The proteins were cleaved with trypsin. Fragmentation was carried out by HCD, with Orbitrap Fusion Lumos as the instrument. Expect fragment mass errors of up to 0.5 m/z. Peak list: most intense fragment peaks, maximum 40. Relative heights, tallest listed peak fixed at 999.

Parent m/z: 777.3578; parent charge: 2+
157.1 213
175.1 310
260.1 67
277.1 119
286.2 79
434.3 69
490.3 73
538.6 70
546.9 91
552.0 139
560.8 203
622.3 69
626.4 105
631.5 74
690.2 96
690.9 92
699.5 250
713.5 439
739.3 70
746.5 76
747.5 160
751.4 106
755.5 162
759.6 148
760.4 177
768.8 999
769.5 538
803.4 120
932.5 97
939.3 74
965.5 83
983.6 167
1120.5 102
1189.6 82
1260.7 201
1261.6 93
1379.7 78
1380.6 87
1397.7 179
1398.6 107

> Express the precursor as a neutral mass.
Take the m/z, subtract 1.00728, multiply what remains by 2, and you get 1552.701 Da.

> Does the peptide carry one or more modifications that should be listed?
The answer is no.

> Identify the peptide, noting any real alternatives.
#1 RHAQEEMTHMQR [near certain, 99%]

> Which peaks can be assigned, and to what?
157.1 = y1-H2O, 175.1 = y1, 277.1 = b2-NH3, 286.2 = y2-NH3, 434.3 = y3, 560.8 = b9 2+, 622.3 = b5, 626.4 = b10 2+, 699.5 = y11 2+, 751.4 = b6, 768.8 = precursor-H2O 2+, 803.4 = y6, 932.5 = y7, 965.5 = b8-H2O, 983.6 = b8, 1120.5 = b9, 1189.6 = y9, 1260.7 = y10, 1261.6 = y10 isotope, 1380.6 = y11-NH3, 1397.7 = y11, 1398.6 = y11 isotope

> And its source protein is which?
Bacterial non-heme ferritin (ftnA, P0A9A0), residues 45 to 56.

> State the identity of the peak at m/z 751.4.
m/z 751.4 is assigned as b6, that is, the first 6 residues (RHAQEE), charge 1+.

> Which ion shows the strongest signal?
The peak at m/z 768.8 comes from precursor-H2O 2+, that is, the whole peptide after loss of water.